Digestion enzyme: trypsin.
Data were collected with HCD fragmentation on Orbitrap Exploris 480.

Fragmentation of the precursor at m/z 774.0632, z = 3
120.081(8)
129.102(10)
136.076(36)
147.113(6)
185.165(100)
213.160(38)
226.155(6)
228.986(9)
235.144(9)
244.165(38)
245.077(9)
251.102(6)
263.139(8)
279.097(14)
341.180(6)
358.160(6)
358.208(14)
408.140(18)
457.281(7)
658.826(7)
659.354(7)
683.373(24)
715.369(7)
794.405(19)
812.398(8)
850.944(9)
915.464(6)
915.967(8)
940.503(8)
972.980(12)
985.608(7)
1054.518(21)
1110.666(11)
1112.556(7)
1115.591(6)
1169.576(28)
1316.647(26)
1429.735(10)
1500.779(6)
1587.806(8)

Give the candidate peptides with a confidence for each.
IVYDELSALFGGDKEPEVNPK 99%

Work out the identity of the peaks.
y1 (147.113), y2 (244.165), y3 (358.208), y4 (457.281), y6 (683.373), y8 (940.503), y10 (1112.556), y11 (1169.576), y12 (1316.647), y12^2 (658.826), y13 (1429.735), y13^2 (715.369), y14 (1500.779), y15 (1587.806), y15^2 (794.405), y16^2 (850.944), y17^2 (915.464), y18^2 (972.980), y19^2 (1054.518), b2 (213.160), y1-18 (129.102), y2-18 (226.155), y3-17 (341.180), a2 (185.165), int(VY-28) (235.144), int(DE) (245.077), int(YD-28) (251.102), int(VY) (263.139), int(YD) (279.097), int(DEL) (358.160), int(YDE) (408.140), imm(F) (120.081), imm(Y) (136.076), y17^2 iso1 (915.967)

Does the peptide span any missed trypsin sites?
1, C-terminal to K14.

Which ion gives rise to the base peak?
m/z 185.165 represents a2, namely the first 2 residues (IV), charge 1+, minus CO.

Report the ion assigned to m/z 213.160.
The annotation at m/z 213.160 is b2, which stands for the first 2 residues (IV), charge 1+.

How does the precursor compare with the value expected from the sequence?
Theoretical m/z 774.0618; mass error +1.9 ppm.